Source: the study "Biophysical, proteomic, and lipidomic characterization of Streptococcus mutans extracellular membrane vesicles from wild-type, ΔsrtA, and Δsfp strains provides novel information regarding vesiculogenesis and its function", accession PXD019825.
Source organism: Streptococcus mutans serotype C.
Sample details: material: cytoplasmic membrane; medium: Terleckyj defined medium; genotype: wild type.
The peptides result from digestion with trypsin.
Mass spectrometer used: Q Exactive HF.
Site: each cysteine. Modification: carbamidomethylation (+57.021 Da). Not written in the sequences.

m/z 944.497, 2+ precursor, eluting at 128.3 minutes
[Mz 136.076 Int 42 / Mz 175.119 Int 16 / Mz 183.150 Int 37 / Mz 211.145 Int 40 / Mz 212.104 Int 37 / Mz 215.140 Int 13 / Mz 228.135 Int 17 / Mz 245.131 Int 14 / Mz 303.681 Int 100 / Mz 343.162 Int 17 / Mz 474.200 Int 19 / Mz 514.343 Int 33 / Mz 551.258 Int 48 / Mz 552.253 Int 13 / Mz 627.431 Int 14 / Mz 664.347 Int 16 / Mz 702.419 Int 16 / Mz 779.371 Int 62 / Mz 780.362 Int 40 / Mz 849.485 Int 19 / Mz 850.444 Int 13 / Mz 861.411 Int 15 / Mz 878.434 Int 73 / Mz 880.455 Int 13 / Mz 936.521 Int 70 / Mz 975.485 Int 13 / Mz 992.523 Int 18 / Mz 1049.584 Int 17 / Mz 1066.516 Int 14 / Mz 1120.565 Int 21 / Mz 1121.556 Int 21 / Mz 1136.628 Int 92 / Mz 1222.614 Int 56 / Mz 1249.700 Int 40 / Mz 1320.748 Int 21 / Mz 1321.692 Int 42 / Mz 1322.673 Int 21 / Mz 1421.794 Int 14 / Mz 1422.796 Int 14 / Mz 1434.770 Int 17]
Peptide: MSFTTALSLSFNNLLTK, probability 99%
Mods: none | Explained intensity: 25% | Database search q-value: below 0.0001 | Residues whose order the peaks leave open: M1-T4, N12-K17
Assignments: 702.419: y6 | 849.485: y7 | 936.521: y8 | 1049.584: y9 | 1136.628: y10 | 1249.700: y11 | 1320.748: y12 | 1421.794: y13 | 1422.796: y13 isotope